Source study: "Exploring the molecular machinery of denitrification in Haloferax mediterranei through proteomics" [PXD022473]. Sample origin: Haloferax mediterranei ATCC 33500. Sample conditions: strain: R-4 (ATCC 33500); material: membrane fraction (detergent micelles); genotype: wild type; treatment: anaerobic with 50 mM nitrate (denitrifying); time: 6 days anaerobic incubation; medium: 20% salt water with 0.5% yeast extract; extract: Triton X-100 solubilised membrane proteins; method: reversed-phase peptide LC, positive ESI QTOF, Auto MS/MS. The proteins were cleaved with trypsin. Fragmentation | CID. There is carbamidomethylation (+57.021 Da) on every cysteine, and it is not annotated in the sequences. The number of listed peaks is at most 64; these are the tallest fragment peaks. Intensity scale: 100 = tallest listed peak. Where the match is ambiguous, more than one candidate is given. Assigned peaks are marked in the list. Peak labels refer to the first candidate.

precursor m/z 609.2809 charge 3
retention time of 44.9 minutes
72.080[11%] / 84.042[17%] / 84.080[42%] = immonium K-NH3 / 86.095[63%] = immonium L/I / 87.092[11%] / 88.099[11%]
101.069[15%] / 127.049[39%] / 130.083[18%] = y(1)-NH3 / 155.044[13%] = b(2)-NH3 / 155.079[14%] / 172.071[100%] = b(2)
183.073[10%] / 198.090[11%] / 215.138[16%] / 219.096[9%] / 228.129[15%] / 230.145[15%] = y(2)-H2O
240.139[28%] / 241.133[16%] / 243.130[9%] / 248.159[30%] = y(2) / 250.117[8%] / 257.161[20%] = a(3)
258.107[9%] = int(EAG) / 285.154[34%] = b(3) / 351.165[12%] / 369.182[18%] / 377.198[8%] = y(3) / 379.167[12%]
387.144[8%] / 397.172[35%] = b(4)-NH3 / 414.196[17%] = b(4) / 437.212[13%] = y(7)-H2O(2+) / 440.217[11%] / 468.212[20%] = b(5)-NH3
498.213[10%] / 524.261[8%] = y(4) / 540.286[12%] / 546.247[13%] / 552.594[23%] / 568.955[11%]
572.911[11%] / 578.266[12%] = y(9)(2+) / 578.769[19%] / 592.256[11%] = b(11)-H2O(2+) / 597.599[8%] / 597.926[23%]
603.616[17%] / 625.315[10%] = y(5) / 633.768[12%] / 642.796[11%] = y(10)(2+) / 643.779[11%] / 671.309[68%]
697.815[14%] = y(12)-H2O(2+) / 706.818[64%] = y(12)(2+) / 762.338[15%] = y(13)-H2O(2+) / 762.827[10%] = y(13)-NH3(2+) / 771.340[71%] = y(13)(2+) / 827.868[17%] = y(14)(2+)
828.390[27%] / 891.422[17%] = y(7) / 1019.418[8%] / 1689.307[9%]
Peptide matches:
1. GNLEAGETYEHTFETK	0.99
Precursor mass error: +2.3 ppm | Intensity explained: 54% | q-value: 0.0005 | From protein: Copper-binding plastocyanin like protein (pcy, I3R9L7) | Residues: 136-151 | Order not fixed by the main ion series: G1-N2, A5-G6, T8-Y9, E10-H11, T15-K16